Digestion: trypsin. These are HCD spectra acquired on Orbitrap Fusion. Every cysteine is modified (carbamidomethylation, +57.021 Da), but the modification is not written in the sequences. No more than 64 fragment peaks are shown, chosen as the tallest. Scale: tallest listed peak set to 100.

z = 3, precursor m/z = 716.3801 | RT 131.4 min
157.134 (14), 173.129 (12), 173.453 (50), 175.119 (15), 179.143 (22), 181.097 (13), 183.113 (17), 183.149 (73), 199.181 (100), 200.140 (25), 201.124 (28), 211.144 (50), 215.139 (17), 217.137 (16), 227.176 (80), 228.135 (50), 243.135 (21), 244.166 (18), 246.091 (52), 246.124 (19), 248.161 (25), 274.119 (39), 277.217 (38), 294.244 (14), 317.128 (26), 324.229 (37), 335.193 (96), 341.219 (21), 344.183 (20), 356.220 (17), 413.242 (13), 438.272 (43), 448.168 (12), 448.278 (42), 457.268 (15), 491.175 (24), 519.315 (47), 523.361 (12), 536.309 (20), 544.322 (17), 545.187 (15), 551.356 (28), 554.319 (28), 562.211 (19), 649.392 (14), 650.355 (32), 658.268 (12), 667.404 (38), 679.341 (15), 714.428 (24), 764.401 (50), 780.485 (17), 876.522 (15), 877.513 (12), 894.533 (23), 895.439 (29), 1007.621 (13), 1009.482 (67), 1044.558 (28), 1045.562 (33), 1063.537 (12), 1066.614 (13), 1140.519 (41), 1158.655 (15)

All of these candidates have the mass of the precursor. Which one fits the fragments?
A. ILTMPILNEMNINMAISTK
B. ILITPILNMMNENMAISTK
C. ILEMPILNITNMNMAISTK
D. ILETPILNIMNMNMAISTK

D = ILETPILNIMNMNMAISTK.

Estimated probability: 99%
Ion assignments:
y2 248.161
y3 335.193
y4 448.278
y5 519.315
y6 650.355
y7 764.401
y8 895.439
y9 1009.482
y10 1140.519
b2 227.176
b3 356.220
b4 457.268
b5 554.319
b6 667.404
b7 780.485
b8 894.533
b9 1007.621
b5-H2O 536.309
b6-H2O 649.392
b8-H2O 876.522
b8-NH3 877.513
a2 199.181
int(IS-CO) 173.129
int(IS-H2O) 183.113
int(PI-CO) 183.149
int(LN-CO) 200.140
int(IS) 201.124
int(PI) 211.144
int(LE-CO) 215.139
int(LN) 228.135
int(LE) 243.135
int(MN) 246.091
int(NMA) 317.128
int(PIL) 324.229
int(ILN) 341.219
int(LET) 344.183
int(PILN) 438.272
int(MNMA) 448.168
int(MNMN) 491.175
int(PILNI) 551.356